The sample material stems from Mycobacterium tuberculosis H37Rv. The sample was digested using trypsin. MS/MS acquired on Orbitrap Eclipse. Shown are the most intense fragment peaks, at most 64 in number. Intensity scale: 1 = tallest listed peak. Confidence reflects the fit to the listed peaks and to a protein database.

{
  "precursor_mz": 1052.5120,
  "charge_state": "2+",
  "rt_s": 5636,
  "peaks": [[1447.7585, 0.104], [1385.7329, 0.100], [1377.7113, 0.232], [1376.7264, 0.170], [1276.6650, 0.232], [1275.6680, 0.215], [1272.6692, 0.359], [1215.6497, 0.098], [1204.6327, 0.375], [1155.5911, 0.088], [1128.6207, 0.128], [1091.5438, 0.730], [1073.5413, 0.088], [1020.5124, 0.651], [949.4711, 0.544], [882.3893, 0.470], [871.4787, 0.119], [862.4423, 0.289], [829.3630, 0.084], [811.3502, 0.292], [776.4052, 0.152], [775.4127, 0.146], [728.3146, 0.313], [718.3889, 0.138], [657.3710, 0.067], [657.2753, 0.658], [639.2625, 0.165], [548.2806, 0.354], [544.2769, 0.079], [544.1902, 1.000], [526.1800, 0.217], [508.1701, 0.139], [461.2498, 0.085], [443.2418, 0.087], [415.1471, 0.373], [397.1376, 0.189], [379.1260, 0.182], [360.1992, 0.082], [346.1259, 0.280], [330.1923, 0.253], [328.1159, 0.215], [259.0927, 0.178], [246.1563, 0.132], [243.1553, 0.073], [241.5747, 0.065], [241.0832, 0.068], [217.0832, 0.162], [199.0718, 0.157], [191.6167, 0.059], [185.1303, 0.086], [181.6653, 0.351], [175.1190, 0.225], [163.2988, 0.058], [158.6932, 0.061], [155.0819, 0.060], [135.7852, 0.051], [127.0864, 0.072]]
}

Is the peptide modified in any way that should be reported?
Yes. The peptide carries the following: cyclisation to pyroglutamate on the N-terminus.

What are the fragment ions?
175.1190 [y1 +R], 246.1563 [y2 +A], 360.1992 [y3 +N], 461.2498 [y4 +T], 548.2806 [y5 +S], 718.3889 [y7 +GI], 775.4127 [y8 +G], 862.4423 [y9 +S], 949.4711 [y10 +S], 1020.5124 [y11 +A], 1091.5438 [y12 +A], 1204.6327 [y13 +L], 1275.6680 [y14 +A], 1376.7264 [y15 +T], 1447.7585 [y16 +A], 199.0718 [b2 +[Gln->pyro-Glu]-QS], 415.1471 [b4 +SE], 544.1902 [b5 +E], 657.2753 [b6 +L], 728.3146 [b7 +A], 829.3630 [b8 +T], 443.2418 [y4-18], 1073.5413 [y12-18], 397.1376 [b4-18], 526.1800 [b5-18], 639.2625 [b6-18], 811.3502 [b8-18], 882.3893 [b9-18], 185.1303 [LA internal], 217.0832 [SE internal], 241.0832 [EE-18 internal], 259.0927 [EE internal], 328.1159 [SEE-18 internal], 346.1259 [SEE internal], 1276.6650 [y14 isotope]

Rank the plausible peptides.
[Gln->pyro-Glu]-QSSEELATALAASSGGISTNAR 0.99

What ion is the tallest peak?
The ion observed at m/z 544.1902 is b5. It represents the first 5 residues (QSSEE), charge 1+.

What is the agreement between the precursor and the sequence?
The calculated m/z comes out at 1052.5113, for an error of +0.7 ppm.